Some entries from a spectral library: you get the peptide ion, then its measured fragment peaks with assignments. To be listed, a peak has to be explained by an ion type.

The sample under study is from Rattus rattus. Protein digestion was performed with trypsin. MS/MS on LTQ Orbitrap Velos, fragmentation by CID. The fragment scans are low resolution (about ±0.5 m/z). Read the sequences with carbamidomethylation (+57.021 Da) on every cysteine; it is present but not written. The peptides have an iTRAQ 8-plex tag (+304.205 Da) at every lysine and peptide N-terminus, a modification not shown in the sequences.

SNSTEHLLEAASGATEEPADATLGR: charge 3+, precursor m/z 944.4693
480.83/0.371 = b6^2
517.27/0.221 = y5
537.34/0.305 = b7^2
632.45/0.072 = y6
644.50/0.054 = y13^2
658.55/0.624 = b9^2
694.08/0.818 = b10^2
703.47/0.053 = y7
729.36/0.356 = b11^2
773.11/0.236 = b12^2
800.54/0.994 = y8
823.31/0.272 = b5 or y17^2
837.18/0.456 = b14^2
878.49/0.176 = b15-H2O^2
887.71/0.339 = b15^2
952.18/0.186 = b16^2
960.50/0.134 = b6
961.57/0.077 = b6 iso1
1016.79/1.000 = b17^2
1058.55/0.392 = y10
1059.54/0.258 = y10 iso1
1073.59/0.131 = b7
1074.69/0.086 = b7 iso1
1100.86/0.085 = b19^2
1158.33/0.143 = b20^2
1159.52/0.508 = y11
1160.55/0.266 = y11 iso1
1186.60/0.122 = b8
1187.63/0.071 = b8 iso1
1193.71/0.112 = b21^2
1230.55/0.141 = y12
1231.53/0.109 = y12 iso1
1244.10/0.051 = b22^2
1287.60/0.251 = y13
1288.58/0.216 = y13 iso1
1315.68/0.101 = b9
1316.70/0.053 = b9 iso1
1374.60/0.258 = y14
1375.63/0.176 = y14 iso1
1386.71/0.075 = b10
1445.63/0.085 = y15
1446.66/0.062 = y15 iso1
1457.73/0.075 = b11
1458.72/0.060 = b11 iso1
Confidence in the match: 0.99

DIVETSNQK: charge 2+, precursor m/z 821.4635
420.30/1.000 = b1
421.28/0.097 = b1 iso1
451.38/0.152 = y1
505.36/0.105 = a2
515.31/0.081 = b2-H2O
533.30/0.379 = b2
534.27/0.089 = b2 iso1
562.36/0.066 = y2-NH3
579.45/0.038 = y2
604.41/0.059 = a3
632.42/0.416 = b3
633.44/0.069 = b3 iso1
693.46/0.113 = y3
733.49/0.056 = a4
761.51/0.444 = b4
780.48/0.212 = y4
781.59/0.054 = y4 iso1
862.53/0.125 = b5
881.62/0.331 = y5
882.54/0.081 = y5 iso1
931.61/0.040 = b6-H2O
949.67/0.049 = b6
992.61/0.087 = y6-H2O
1010.62/0.391 = y6
1011.69/0.170 = y6 iso1
1045.61/0.049 = b7-H2O
1046.75/0.034 = b7-H2O iso1
1063.60/0.096 = b7
1064.60/0.051 = b7 iso1
1092.66/0.034 = y7-NH3
1109.66/0.415 = y7
1110.65/0.130 = y7 iso1
1191.56/0.159 = b8
1192.66/0.073 = b8 iso1
1204.70/0.037 = y8-H2O
1222.73/0.417 = y8
1223.73/0.189 = y8 iso1
Confidence in the match: 0.99

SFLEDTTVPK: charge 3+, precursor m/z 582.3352
274.81/0.088 = y2^2
451.39/0.043 = y1
499.40/0.028 = b6^2
540.98/0.149 = b7-H2O^2
547.75/0.053 = y7^2
548.42/1.000 = y2
549.45/0.195 = y2 iso1
590.53/0.612 = b8-H2O^2
599.23/0.163 = b8^2
647.55/0.036 = y3
648.45/0.017 = y3 iso1
652.57/0.023 = b3
781.51/0.019 = b4
896.59/0.015 = b5
997.64/0.011 = b6
1080.62/0.105 = b7-H2O
1081.60/0.040 = b7-H2O iso1
1098.62/0.018 = b7
1197.71/0.045 = b8
1198.66/0.019 = b8 iso1
Confidence in the match: 0.99

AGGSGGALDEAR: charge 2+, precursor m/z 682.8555
229.25/0.040 = y2-NH3
246.21/0.371 = y2
375.28/0.485 = y3
376.32/0.456 = b1
433.32/0.127 = b2
490.30/0.176 = y4 or b3
559.40/0.048 = b4-H2O
577.42/0.086 = b4
578.39/0.033 = b4 iso1
603.39/0.063 = y5
634.28/0.045 = b5
691.52/0.037 = b6
731.43/0.079 = y7
762.41/0.188 = b7
788.55/0.165 = y8
875.46/0.240 = y9
876.44/0.027 = y9 iso1
932.58/0.264 = y10
933.52/0.028 = y10 iso1
989.49/1.000 = y11
1119.61/0.438 = b10
1120.67/0.038 = b10 iso1
1190.67/0.059 = b11
Confidence in the match: 0.99

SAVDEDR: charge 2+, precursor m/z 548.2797
175.24/0.324 = y1
290.39/0.602 = y2
419.37/0.877 = y3
420.39/0.204 = y3 iso1
562.33/0.218 = b3
633.22/0.178 = y5
659.32/0.097 = b4-H2O
677.27/1.000 = b4
678.24/0.271 = b4 iso1
704.20/0.325 = y6
778.31/0.094 = a5
806.20/0.517 = b5
807.19/0.243 = b5 iso1
921.13/0.394 = b6
922.13/0.166 = b6 iso1
Confidence in the match: 0.95